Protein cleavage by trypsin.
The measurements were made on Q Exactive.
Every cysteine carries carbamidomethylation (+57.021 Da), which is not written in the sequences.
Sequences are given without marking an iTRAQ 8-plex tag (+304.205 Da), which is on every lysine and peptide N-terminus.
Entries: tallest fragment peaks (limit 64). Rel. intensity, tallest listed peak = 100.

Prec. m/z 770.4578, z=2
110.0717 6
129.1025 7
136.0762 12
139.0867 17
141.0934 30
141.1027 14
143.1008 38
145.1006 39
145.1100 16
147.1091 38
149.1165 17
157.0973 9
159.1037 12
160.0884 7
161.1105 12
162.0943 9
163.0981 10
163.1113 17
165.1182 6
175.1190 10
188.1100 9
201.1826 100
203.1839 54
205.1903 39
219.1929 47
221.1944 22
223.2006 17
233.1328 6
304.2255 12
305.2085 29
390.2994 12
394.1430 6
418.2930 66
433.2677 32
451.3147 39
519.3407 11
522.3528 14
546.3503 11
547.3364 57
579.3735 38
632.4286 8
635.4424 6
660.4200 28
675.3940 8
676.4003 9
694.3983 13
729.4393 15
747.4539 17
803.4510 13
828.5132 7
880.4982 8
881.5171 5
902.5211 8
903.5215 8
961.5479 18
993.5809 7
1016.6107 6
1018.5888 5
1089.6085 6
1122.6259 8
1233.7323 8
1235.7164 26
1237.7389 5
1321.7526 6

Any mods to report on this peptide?
No, there is none to report.

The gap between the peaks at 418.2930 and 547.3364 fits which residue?
The match is glutamate (E): gap 129.0434, residue mass 129.0426.

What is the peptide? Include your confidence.
#1 LELSVDGAK (confidence 99%)

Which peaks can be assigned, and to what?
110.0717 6 n/a
129.1025 7 n/a
136.0762 12 n/a
139.0867 17 n/a
141.0934 30 n/a
141.1027 14 n/a
143.1008 38 n/a
145.1006 39 n/a
145.1100 16 n/a
147.1091 38 n/a
149.1165 17 n/a
157.0973 9 n/a
159.1037 12 n/a
160.0884 7 n/a
161.1105 12 n/a
162.0943 9 n/a
163.0981 10 n/a
163.1113 17 n/a
165.1182 6 n/a
175.1190 10 n/a
188.1100 9 n/a
201.1826 100 n/a
203.1839 54 n/a
205.1903 39 n/a
219.1929 47 n/a
221.1944 22 n/a
223.2006 17 n/a
233.1328 6 n/a
304.2255 12 n/a
305.2085 29 cleaved tag
390.2994 12 a(1)
394.1430 6 n/a
418.2930 66 b(1)
433.2677 32 n/a
451.3147 39 y(1)
519.3407 11 a(2)
522.3528 14 y(2)
546.3503 11 n/a
547.3364 57 b(2)
579.3735 38 y(3)
632.4286 8 a(3)
635.4424 6 n/a
660.4200 28 b(3)
675.3940 8 n/a
676.4003 9 n/a
694.3983 13 y(4)
729.4393 15 b(4)-H2O
747.4539 17 b(4)
803.4510 13 n/a
828.5132 7 b(5)-H2O
880.4982 8 y(6)
881.5171 5 n/a
902.5211 8 n/a
903.5215 8 n/a
961.5479 18 b(6)
993.5809 7 y(7)
1016.6107 6 n/a
1018.5888 5 n/a
1089.6085 6 b(8)
1122.6259 8 y(8)
1233.7323 8 n/a
1235.7164 26 n/a
1237.7389 5 n/a
1321.7526 6 n/a

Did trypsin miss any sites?
Zero.

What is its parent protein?
Complement C4-A (C4A, P0C0L4), residues 571 to 579 (not unique: other genes encoding it, 1).

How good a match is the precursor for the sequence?
Taking 770.4637 as the calculated m/z, the error equals -7.7 ppm.